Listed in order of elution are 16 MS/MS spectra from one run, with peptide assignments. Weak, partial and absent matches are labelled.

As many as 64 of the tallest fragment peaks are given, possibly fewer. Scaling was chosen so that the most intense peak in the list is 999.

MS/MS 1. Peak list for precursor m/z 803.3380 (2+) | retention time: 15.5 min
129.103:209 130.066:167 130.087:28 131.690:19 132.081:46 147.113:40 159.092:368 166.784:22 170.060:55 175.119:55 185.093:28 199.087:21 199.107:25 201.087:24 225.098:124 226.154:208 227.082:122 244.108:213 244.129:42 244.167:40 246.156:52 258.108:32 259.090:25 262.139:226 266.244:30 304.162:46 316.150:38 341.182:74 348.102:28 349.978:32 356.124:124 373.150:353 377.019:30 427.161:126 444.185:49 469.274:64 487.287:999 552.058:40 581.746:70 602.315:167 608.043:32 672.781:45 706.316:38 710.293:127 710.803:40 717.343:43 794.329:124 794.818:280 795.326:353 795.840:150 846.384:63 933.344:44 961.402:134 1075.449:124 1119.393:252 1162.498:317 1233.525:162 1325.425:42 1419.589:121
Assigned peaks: 487.29 y4 | 159.09 imm(W) | 373.15 b3 | 795.33 precursor-NH3++ isotope | 1162.50 y10 | 794.82 precursor-NH3++ | 1119.39 b10 | 262.14 y2 | 244.11 b2 | 129.10 y1-H2O | 226.15 int(PK) | 602.32 y5 | 1233.53 y11 | 961.40 y8 | 710.29 y13++ | 794.33 precursor-H2O++ | 1075.45 y9 | 1419.59 y13 | 341.18 int(DPK) | 581.75 y10++ | 469.27 y4-H2O | 846.38 y7 | 444.19 b4 | 672.78 b12++ | 717.34 y6 | 244.13 y2-H2O | 147.11 y1 | 258.11 int(GEA) | 130.09 y1-NH3 | 201.09 int(EA)
Call: WGEASNDEDDPKDK 0.99
Protein's organism: Homo sapiens; Residues whose order the peaks leave open: P11-K12

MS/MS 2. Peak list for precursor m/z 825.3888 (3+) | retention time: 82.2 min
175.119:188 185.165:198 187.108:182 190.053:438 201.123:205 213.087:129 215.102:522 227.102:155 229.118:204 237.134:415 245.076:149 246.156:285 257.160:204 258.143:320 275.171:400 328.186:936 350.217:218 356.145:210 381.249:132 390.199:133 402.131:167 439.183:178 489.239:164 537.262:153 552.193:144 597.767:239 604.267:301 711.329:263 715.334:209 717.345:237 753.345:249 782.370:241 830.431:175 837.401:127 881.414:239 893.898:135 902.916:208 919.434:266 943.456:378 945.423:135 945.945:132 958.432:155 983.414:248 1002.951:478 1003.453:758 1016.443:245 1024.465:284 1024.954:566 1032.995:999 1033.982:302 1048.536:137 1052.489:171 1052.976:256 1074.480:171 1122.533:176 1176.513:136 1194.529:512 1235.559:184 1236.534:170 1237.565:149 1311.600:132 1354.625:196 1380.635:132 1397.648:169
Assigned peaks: 328.19 int(DLV) | 1003.45 b9-H2O | 1002.95 y18++ | 275.17 y2 | 258.14 y2-NH3 | 1033.98 b19-H2O++ | 919.43 y8 | 711.33 y6 | 782.37 y7 | 257.16 y2-H2O | 1354.63 y12 | 1052.49 y19++ | 945.42 y17++ | 390.20 y3 | 837.40 y15++
Call: (+43.01)-VDLVDESGYVSGYKHAGTYDQK 0.90
Protein's organism: Homo sapiens; Residues whose order the peaks leave open: V1-L3, E6-S7, G8-V10, S11-K14, G17-Y19, Q21-K22

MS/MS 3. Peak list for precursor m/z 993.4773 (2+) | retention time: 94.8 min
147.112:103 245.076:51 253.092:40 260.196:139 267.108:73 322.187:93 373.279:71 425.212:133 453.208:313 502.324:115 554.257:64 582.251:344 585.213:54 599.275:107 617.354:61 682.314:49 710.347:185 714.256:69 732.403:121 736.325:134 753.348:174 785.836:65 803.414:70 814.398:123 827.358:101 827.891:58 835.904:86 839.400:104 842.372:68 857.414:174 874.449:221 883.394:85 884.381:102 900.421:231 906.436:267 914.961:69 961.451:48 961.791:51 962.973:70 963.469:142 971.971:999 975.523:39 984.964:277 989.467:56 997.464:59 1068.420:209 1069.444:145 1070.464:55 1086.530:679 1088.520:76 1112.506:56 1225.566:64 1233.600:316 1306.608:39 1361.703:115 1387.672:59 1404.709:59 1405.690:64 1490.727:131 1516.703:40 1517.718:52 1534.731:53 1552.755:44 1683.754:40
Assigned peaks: 1086.53 y10 | 1233.60 y11 | 984.96 precursor-NH3++ | 900.42 b7 | 874.45 y8 | 753.35 b6 | 857.41 y8-NH3 | 260.20 y2 | 736.33 b6-NH3 | 1490.73 y13 | 814.40 y14++ | 1361.70 y12 | 502.32 y4 | 147.11 y1 | 883.39 b7-NH3 | 267.11 int(HE) | 373.28 y3 | 803.41 y7 | 617.35 y5 | 997.46 b8 | 989.47 y9 | 1112.51 b9 | 585.21 int(PDAGED) | 245.08 int(ED)
Call: (+43.01)-DSLHEKFPDAGEDELLK 0.85; DSLHEK(+43.01)FPDAGEDELLK 0.10
Too few site-determining ions to place the modification firmly.
Protein's organism: Homo sapiens; Residues whose order the peaks leave open: D1-L3, G11-E12

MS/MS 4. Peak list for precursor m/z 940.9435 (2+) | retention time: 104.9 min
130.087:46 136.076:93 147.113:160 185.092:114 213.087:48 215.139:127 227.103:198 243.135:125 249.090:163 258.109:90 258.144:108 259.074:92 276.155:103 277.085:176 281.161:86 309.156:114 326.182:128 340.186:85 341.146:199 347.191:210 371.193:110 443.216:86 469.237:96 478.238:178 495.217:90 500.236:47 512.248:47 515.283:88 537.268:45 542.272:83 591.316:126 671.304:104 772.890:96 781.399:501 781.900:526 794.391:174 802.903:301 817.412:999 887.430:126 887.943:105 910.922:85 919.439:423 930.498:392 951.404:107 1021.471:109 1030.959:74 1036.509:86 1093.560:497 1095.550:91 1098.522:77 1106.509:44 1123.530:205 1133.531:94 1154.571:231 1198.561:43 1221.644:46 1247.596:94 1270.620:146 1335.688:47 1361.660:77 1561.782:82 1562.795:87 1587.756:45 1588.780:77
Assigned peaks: 817.41 y7 | 781.90 y13++ isotope | 781.40 y13++ | 1093.56 y9 | 930.50 y8 | 347.19 y3 | 341.15 int(PEN) | 478.24 y4 | 147.11 y1 | 591.32 y5 | 258.14 y2-H2O | 951.40 b7 | 671.30 int(PELMAE) | 276.16 y2 | 469.24 int(PENK) | 772.89 y13-NH3++ | 136.08 imm(Y) | 1562.80 y13 isotope | 340.19 int(LPE) | 1561.78 y13 | 1335.69 y11 | 130.09 y1-NH3 | 1221.64 y10
Call: (+43.01)-M(+15.99)EPENKYLPELMAEK 0.99
Protein's organism: Homo sapiens; Residues whose order the peaks leave open: M1-E2, P3-E4, P9-E10

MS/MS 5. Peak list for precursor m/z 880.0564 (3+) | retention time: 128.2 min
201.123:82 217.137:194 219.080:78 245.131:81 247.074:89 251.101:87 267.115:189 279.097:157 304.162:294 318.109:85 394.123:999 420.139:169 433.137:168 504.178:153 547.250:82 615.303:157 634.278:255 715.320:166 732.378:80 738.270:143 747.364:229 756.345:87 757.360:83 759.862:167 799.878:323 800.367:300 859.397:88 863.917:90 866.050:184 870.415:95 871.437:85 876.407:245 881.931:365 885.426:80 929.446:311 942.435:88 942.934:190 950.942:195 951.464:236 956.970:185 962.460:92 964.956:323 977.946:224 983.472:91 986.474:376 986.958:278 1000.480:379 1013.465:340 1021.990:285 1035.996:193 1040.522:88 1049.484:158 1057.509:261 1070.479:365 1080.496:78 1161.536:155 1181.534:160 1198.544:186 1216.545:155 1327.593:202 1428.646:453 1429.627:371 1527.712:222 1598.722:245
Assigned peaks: 1428.65 y12 | 1000.48 y18++ | 1070.48 y9 | 1013.47 y8 | 799.88 y14++ | 964.96 y17++ | 929.45 y16++ | 304.16 y2 | 634.28 y5 | 1598.72 y14 | 876.41 y7 | 747.36 y6 | 1527.71 y13 | 1327.59 y11 | 1036.00 y19++ | 1198.54 y10 | 433.14 int(DDMA) | 1181.53 y10-NH3 | 1216.55 y22++ | 863.92 y15++ | 547.25 y4
Call: (+43.01)-YDDMAAAMKAVTEQGHELSNEER 0.80; YDDMAAAMK(+43.01)AVTEQGHELSNEER 0.15
Too few site-determining ions to place the modification firmly.
Protein's organism: Homo sapiens

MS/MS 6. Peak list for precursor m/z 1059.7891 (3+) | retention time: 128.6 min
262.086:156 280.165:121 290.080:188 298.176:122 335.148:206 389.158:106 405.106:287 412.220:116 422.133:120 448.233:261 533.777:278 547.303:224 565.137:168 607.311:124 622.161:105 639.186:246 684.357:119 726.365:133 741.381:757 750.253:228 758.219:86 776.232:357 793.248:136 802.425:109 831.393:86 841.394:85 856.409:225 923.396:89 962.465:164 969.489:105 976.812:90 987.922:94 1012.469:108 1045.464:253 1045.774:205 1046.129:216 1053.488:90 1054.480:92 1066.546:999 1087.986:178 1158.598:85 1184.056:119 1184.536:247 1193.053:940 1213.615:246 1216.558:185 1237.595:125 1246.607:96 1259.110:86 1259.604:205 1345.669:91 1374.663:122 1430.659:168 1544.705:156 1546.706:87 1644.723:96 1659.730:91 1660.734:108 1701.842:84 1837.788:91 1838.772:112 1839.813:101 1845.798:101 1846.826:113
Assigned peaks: 1066.55 y9 | 1193.05 y21++ | 741.38 y6 | 776.23 b6-NH3 | 405.11 b3 | 533.78 y9++ | 448.23 y3 | 1184.54 y21-NH3++ | 1213.62 y10 | 856.41 y7 | 547.30 y4 | 335.15 y2 | 290.08 b2 | 1087.99 y19++ | 565.14 b4 | 1430.66 y12 | 1544.71 y13 | 262.09 a2 | 607.31 y10++ | 298.18 int(PLS) | 280.17 int(PLS-H2O) | 1184.06 y21-H2O++ | 684.36 y5 | 1660.73 y14 isotope | 389.16 int(C(+57.02)GK(+43.01)) | 969.49 y8 | 622.16 b5 | 1845.80 y16 | 987.92 y17++ | 1659.73 y14 | 923.40 y16++
Call: C(+57.02)EDC(+57.02)GK(+43.01)PLSIEADDNGC(+57.02)FPLDGHVLC(+57.02)R 0.99
Protein's organism: Homo sapiens; Residues whose order the peaks leave open: C1-E2, P7-L8, S9-I10, A12-D13, G16-C17, C26-R27

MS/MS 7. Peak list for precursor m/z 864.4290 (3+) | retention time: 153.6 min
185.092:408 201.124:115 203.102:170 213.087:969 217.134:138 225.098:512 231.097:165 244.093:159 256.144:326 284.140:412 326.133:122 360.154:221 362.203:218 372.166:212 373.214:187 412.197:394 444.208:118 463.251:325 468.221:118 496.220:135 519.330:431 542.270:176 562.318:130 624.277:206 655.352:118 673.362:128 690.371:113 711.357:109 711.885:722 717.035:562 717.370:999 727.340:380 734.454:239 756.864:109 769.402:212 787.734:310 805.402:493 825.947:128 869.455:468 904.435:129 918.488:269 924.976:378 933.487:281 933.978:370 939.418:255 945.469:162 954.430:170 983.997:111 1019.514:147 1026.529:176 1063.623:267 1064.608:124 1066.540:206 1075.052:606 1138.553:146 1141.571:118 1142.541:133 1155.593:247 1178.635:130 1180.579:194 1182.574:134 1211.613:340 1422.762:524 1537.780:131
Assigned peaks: 213.09 b2-H2O | 711.89 y12++ | 1075.05 y18++ | 1422.76 y12 | 869.46 y15++ | 519.33 y4 | 412.20 int(PWQ) | 727.34 int(PWQSLD) | 924.98 y16-NH3++ | 787.73 y20+++ | 933.49 y16++ | 1063.62 y9 | 734.45 y6 | 360.15 int(DPF) | 769.40 y13++ | 1066.54 y18-NH3++ | 624.28 int(PDPWQ) | 1026.53 y17++ | 203.10 a2 | 231.10 b2 | 496.22 int(PDPW) | 1537.78 y13 | 1178.64 y10 | 825.95 y14++ | 444.21 int(QSLD)
Call: ETPDPWQSLDPFDSLESKPFKK 0.99
Protein's organism: Homo sapiens; Residues whose order the peaks leave open: E1-T2, P3-D4, P11-F12, S14-E16, S17-K18, P19-K22

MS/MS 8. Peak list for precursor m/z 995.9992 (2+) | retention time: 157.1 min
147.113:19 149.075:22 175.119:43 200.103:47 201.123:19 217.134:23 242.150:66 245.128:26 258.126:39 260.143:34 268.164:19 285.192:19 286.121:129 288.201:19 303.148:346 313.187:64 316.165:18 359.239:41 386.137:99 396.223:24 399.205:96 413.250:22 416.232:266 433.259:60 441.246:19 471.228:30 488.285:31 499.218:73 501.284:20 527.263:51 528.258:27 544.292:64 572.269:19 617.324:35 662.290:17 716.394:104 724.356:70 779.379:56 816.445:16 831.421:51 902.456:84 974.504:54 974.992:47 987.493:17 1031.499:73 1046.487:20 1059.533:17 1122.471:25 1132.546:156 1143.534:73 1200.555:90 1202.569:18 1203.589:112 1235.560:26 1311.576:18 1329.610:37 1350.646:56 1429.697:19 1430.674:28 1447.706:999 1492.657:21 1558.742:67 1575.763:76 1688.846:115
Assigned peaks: 1447.71 y13 | 303.15 b2 | 416.23 b3 | 1132.55 y10 | 286.12 b2-NH3 | 1688.85 y15 | 1203.59 y11 | 716.39 y6 | 399.21 b3-NH3 | 902.46 y8 | 1575.76 y14 | 1031.50 y9 | 724.36 y13++ | 1558.74 y14-NH3 | 242.15 int(LQ) | 544.29 b4 | 779.38 y14-H2O++ | 1350.65 y12 | 831.42 y7 | 527.26 b4-NH3 | 175.12 y1 | 359.24 y3 | 617.32 y5 | 488.29 y4 | 1430.67 y13-NH3 | 245.13 int(PF) | 217.13 int(PF-CO) | 288.20 y2 | 1429.70 y13-H2O | 316.17 int(PFA) | 987.49 precursor-NH3++
Call: (+43.01)-MKLQPFATEADVEEALR 0.99
Protein's organism: Homo sapiens; Residues whose order the peaks leave open: M1-K2

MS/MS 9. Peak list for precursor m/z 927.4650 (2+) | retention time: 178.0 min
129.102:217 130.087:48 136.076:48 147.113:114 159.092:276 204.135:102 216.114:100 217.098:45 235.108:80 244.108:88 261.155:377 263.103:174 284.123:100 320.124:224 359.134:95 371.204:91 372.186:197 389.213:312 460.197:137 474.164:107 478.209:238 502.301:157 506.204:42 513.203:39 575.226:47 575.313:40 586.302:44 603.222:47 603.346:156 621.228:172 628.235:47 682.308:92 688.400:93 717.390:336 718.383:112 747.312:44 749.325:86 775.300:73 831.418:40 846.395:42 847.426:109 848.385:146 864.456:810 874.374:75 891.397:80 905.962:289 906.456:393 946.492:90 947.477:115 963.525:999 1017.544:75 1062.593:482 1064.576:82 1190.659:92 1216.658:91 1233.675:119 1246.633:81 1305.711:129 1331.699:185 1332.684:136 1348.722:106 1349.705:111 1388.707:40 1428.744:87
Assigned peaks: 963.53 y9 | 864.46 y8 | 1062.59 y10 | 261.16 y3 | 717.39 y7 | 389.21 y4 | 159.09 imm(W) | 478.21 a4 | 320.12 b3 | 129.10 y1-H2O | 372.19 y4-NH3 | 1331.70 y12-NH3 | 263.10 b2 | 621.23 b5 | 502.30 y5 | 603.35 y6 | 147.11 y1 | 847.43 y8-NH3 | 474.16 int(DGWD) | 1348.72 y12 | 204.14 y2 | 216.11 int(GW-CO) | 359.13 int(DGW) | 1216.66 y11-NH3 | 371.20 y4-H2O | 946.49 y9-NH3 | 244.11 int(GW) | 235.11 a2 | 891.40 b7 | 874.37 b7-NH3 | 775.30 b6-NH3 | 130.09 y1-NH3 | 603.22 b5-H2O | 506.20 b4
Call: FDGWDK(+43.01)VVFNTLQGGK 0.99
Protein's organism: Homo sapiens; Residues whose order the peaks leave open: F1-D2

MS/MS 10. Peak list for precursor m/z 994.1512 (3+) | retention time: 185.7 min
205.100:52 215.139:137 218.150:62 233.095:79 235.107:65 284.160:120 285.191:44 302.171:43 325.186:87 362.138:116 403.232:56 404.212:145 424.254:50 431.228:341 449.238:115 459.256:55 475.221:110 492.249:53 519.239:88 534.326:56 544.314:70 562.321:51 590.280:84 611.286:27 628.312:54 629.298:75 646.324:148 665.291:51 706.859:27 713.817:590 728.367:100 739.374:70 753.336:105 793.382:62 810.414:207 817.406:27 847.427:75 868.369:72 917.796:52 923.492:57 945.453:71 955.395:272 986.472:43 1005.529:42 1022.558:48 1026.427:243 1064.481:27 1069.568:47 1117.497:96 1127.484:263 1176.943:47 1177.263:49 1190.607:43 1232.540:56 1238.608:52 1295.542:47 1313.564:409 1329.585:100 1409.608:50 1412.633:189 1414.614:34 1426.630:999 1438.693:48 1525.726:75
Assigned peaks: 1313.56 y12 | 955.40 y9 | 1127.48 y11 | 1026.43 y10 | 1412.63 y13 | 646.32 b5 | 404.21 y4 | 362.14 b3 | 475.22 b4 | 753.34 y7 | 728.37 b13++ | 519.24 y5 | 325.19 int(PLN) | 590.28 y6 | 233.10 b2 | 1525.73 y14 | 629.30 b5-NH3 | 868.37 y8 | 218.15 y2 | 628.31 b5-H2O | 205.10 a2 | 424.25 int(PLNV) | 1438.69 b13-NH3 | 1069.57 b9 | 1295.54 y12-H2O
Call: TMELK(+43.01)PLNVSNNALVWTASDYADGEAK 0.98
Protein's organism: Homo sapiens; Residues whose order the peaks leave open: T1-M2, P6-V9, S10-A13, G24-E25, A26-K27
Likely also present: TISFIPPDGDFELMSYR (2+, m/z 994.48): 215.14 b2 | 302.17 b3 | 449.24 b4 | 562.32 b5 | 945.45 y7 | 1117.50 y9 | 1329.59 y11 | 1426.63 y12

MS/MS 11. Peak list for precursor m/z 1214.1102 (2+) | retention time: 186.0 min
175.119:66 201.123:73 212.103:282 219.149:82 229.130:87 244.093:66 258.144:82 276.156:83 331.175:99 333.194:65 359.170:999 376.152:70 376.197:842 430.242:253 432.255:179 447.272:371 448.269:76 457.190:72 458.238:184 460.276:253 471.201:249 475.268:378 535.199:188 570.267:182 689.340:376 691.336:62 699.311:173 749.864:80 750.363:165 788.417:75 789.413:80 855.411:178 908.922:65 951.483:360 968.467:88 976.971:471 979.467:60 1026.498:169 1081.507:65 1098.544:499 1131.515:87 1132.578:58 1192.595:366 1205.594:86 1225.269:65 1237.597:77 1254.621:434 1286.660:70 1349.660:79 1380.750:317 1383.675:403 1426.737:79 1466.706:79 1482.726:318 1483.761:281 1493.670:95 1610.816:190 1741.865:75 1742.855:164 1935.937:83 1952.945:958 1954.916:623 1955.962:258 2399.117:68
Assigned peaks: 359.17 b3-NH3 | 1952.95 y17 | 376.20 b3 | 1098.54 y9 | 976.97 y17++ | 1254.62 y11 | 1383.68 y12 | 475.27 b4 | 689.34 y6 | 447.27 a4 | 951.48 y8 | 1482.73 y13 | 212.10 b2-NH3 | 460.28 y4 | 471.20 int(PNMQ) | 1610.82 y14 | 458.24 b4-NH3 | 570.27 int(PNMQV) | 699.31 int(PNMQVE) | 1026.50 y18++ | 968.47 y17-NH3++ | 229.13 b2 | 1205.59 precursor-NH3++ | 1935.94 y17-NH3 | 276.16 y2 | 258.14 y2-H2O | 1237.60 y11-NH3 | 788.42 y7 | 1741.87 y15 | 1081.51 y9-NH3
Call: (+43.01)-KGFVPNMQVEGVFYVNDALEK 0.99
Protein's organism: Homo sapiens; Residues whose order the peaks leave open: K1-G2, P5-N6, G11-V12, N16-D17, A18-L19, E20-K21

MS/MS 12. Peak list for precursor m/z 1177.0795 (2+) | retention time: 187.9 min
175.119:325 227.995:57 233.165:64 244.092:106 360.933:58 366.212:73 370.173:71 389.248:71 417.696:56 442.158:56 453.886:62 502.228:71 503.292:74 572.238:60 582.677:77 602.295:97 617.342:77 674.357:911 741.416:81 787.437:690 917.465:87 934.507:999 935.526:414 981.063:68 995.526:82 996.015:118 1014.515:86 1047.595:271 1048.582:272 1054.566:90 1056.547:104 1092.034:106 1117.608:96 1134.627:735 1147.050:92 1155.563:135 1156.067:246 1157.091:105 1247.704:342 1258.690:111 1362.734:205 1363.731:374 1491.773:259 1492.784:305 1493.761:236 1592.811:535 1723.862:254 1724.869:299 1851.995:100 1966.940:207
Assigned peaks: 934.51 y8 | 674.36 y6 | 1134.63 y10 | 787.44 y7 | 1592.81 y14 | 1247.70 y11 | 175.12 y1 | 1492.78 y13 isotope | 1724.87 y15 isotope | 1047.60 y9 | 1491.77 y13 | 1723.86 y15 | 1966.94 y17 | 1362.73 y12 | 244.09 int(QD) | 1117.61 y10-NH3 | 917.47 y16-H2O++ | 617.34 y5 | 503.29 y4 | 502.23 b4 | 370.17 b3-NH3 | 389.25 y3
Call: (+43.01)-KSQDQMTEDLSLFLGNNTIR 0.99
Protein's organism: Homo sapiens; Residues whose order the peaks leave open: K1-Q3, T18-I19

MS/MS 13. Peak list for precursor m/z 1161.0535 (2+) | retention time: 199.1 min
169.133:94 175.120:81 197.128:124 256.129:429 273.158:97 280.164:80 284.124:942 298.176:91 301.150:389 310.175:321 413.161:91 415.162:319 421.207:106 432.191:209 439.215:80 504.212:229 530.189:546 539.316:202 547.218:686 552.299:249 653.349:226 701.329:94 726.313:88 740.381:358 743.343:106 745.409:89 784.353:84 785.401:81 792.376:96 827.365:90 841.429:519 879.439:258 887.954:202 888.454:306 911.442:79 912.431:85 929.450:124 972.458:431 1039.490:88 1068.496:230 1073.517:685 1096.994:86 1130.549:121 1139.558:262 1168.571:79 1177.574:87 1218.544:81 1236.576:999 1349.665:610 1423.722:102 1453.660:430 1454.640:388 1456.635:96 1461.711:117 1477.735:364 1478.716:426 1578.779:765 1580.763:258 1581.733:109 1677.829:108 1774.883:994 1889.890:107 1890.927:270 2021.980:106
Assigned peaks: 1236.58 y10 | 1774.88 y15 | 284.12 b2-NH3 | 1578.78 y13 | 547.22 b4 | 1073.52 y9 | 1349.67 b11 | 530.19 b4-NH3 | 841.43 y7 | 972.46 b8 | 301.15 b2 | 1477.74 y12 | 740.38 y6 | 310.18 y2 | 415.16 b3-NH3 | 888.45 y15++ isotope | 879.44 y15-NH3++ | 552.30 y4 | 1068.50 b9-NH3 | 653.35 y5 | 432.19 b3 | 887.95 y15++ | 539.32 int(PVTQL) | 197.13 int(PV) | 1581.73 b13 | 1677.83 y14 | 1889.89 y16 | 421.21 y3-H2O | 743.34 b6 | 273.16 a2 | 169.13 int(PV-CO) | 298.18 int(PVT) | 827.37 b7-NH3 | 726.31 b6-NH3 | 280.16 int(PVT-H2O) | 439.22 y3
Call: (+43.01)-KEMDPVTQLYTMTSTLEYK 0.99
Protein's organism: Homo sapiens; Residues whose order the peaks leave open: K1-E2, Y18-K19

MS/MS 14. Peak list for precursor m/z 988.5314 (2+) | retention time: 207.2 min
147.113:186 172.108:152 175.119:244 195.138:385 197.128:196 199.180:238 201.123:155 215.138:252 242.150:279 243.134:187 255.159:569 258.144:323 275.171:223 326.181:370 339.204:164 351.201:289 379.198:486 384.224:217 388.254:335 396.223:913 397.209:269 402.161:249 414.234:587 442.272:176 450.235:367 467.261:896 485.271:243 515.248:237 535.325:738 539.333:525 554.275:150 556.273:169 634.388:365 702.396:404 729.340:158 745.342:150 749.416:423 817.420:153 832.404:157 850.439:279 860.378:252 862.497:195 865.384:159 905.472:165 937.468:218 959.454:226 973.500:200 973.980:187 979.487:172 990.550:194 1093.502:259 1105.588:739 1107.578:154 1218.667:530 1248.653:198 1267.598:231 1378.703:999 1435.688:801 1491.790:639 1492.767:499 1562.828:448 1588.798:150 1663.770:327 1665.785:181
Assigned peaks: 1378.70 y11 | 396.22 b3-H2O | 467.26 b4-H2O | 1105.59 y9 | 535.33 y4 | 1491.79 y12 | 414.23 b3 | 1218.67 y10 | 1562.83 y13 | 749.42 y6 | 634.39 y5 | 388.25 y3 | 258.14 a2 | 242.15 int(QL) | 397.21 b3-NH3 | 485.27 b4 | 275.17 y2 | 862.50 y7 | 990.55 y8 | 147.11 y1 | 1588.80 b13
Call: (+43.01)-ELKALC(+57.02)IDQLDVFLQK 0.90; ELK(+43.01)ALC(+57.02)IDQLDVFLQK 0.05
Too few site-determining ions to place the modification firmly.
Protein's organism: Homo sapiens; Residues whose order the peaks leave open: E1-K3

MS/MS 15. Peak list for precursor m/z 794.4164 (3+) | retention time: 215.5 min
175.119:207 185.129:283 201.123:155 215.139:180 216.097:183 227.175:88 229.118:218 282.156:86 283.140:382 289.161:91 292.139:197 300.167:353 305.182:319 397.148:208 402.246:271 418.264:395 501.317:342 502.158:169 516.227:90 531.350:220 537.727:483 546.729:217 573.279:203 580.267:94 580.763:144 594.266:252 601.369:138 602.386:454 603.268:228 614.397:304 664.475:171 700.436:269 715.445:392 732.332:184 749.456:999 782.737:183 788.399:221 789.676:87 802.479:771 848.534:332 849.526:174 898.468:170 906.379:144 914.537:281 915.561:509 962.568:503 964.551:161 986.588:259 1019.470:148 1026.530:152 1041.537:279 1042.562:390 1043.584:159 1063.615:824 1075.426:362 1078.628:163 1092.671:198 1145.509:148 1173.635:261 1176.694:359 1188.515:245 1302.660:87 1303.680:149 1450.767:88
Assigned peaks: 749.46 y7 | 1063.62 y10 | 962.57 y9 | 537.73 b9-H2O++ | 602.39 y6 | 418.26 y4 | 283.14 b2-NH3 | 1075.43 b9-NH3 | 1176.69 y11 | 300.17 b2 | 848.53 y8 | 305.18 y3 | 185.13 int(AI) | 1041.54 y19++ | 594.27 b10-H2O++ | 1188.52 b10-NH3 | 603.27 b10++ | 531.35 y5 | 229.12 int(DI) | 546.73 b9++ | 292.14 int(PGH) | 216.10 int(TN) | 215.14 int(LT) | 502.16 int(PEC(+57.02)D) | 201.12 y2-NH3 | 227.18 int(IL) | 282.16 b2-H2O
Call: (+43.01)-QKPGHPEC(+57.02)DILTNVFAILSAK 0.99
Protein's organism: Homo sapiens; Residues whose order the peaks leave open: Q1-K2, P3-D9, S19-K21

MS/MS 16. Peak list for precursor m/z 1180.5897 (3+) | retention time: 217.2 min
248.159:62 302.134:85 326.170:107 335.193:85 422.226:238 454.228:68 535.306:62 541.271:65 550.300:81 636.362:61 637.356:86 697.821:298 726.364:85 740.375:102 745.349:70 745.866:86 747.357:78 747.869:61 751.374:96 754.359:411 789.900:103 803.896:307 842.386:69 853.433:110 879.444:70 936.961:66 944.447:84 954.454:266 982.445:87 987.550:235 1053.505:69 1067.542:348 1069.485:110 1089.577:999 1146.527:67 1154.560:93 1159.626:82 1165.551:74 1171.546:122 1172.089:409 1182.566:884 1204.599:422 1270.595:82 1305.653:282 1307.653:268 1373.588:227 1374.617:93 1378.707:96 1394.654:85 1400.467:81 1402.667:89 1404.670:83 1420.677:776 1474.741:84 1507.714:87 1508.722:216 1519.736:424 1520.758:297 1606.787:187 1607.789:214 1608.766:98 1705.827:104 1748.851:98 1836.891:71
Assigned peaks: 1089.58 y10 | 1182.57 b11 | 1420.68 y13 | 1519.74 y14 | 1204.60 y11 | 754.36 b14++ | 1067.54 b10 | 803.90 b15++ | 697.82 b13++ | 1305.65 y12 | 954.45 b9 | 422.23 y4 | 1607.79 b15 isotope | 1606.79 b15 | 853.43 b16++ | 326.17 int(LDP) | 751.37 y7 | 1154.56 a11 | 1402.67 y13-H2O | 1507.71 b14 | 745.87 b14-NH3++ | 302.13 int(VSD) | 1394.65 b13 | 335.19 y3 | 1474.74 y27-NH3++ | 1165.55 b11-NH3 | 745.35 b14-H2O++ | 879.44 y8 | 454.23 int(DPLQ) | 535.31 y5 | 248.16 y2 | 636.36 y6
Call: LSTN(+0.98)GTHEILDPDLVVSDLVDTDPLQDTLSSTK 0.99
Protein's organism: Homo sapiens; Residues whose order the peaks leave open: L1-I9, P12-D13, S17-L19, P24-L25, T32-K33

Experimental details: Species of origin: Homo sapiens. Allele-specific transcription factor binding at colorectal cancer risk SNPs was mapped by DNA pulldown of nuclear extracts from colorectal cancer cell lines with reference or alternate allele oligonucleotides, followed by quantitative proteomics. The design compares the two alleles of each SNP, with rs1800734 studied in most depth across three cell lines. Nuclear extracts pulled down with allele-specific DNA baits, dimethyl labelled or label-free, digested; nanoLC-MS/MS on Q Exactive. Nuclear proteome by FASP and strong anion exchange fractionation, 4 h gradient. Conditions of this sample: strain: LoVo. Peptides were generated by digestion with trypsin. Method used for fragmentation: HCD.